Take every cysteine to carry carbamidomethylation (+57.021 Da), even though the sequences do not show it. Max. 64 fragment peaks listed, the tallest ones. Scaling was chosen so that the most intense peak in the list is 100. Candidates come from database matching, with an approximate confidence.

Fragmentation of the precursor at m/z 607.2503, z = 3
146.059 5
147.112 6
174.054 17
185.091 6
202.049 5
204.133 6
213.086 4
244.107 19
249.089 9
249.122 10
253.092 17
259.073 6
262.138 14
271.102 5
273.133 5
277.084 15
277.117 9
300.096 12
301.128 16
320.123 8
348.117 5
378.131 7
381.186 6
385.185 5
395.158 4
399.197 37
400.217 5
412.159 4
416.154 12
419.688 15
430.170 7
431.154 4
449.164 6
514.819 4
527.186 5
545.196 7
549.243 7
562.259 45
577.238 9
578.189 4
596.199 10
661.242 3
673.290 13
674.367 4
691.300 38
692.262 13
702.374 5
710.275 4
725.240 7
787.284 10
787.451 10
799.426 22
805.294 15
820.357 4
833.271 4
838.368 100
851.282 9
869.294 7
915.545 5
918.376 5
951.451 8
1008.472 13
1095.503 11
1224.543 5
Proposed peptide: M(+15.99)ETW(+31.99)ESGIFEYHDK
Match confidence: 90%
Modifications: oxidation on M1 and dioxidation on W4
Error: -6.4 ppm
Matched intensity: 75%
Bond coverage: 12 of 13
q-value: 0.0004
From protein: 2,3,4,5-tetrahydropyridine-2,6-dicarboxylate N-succinyltransferase (Fjoh_2524, A5FGW7)
Protein positions: 68-81
Precursor neutral mass: 1818.729 Da
Stretches of unproven order: M1-E2
Annotated peaks:
147.11	y(1)
262.14	y(2)
399.20	y(3)
562.26	y(4)
691.30	y(5)
838.37	y(6)
419.69	y(6)^2
951.45	y(7)
1008.47	y(8)
1095.50	y(9)
1224.54	y(10)
277.08	b(2)
378.13	b(3)
596.20	b(4)
725.24	b(5)
869.29	b(7)
381.19	y(3)-H2O
673.29	y(5)-H2O
820.36	y(6)-H2O
213.09	b(2)-CH4SO
259.07	b(2)-H2O
578.19	b(4)-H2O
661.24	b(5)-CH4SO
805.29	b(7)-CH4SO
851.28	b(7)-H2O
918.38	b(8)-CH4SO
249.09	a(2)
249.12	int FE-CO
253.09	int HD
273.13	int YH-CO
277.12	int FE
301.13	int YH
320.12	int TW(+31.99)
348.12	int W(+31.99)E
412.16	int EYH-H2O
416.15	int YHD
430.17	int EYH
431.15	int ETW(+31.99)-H2O
449.16	int ETW(+31.99)
545.20	int EYHD
577.24	int FEYH

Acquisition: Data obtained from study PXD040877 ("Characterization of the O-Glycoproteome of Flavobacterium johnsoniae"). Sample species: Flavobacterium johnsoniae UW101. Conditions of this sample: strain: UW101; material: soluble fraction; extract: SDS-PAGE gel bands, trypsin digest. The digesting enzyme was trypsin. What were the spectra measured on? Orbitrap Fusion Lumos.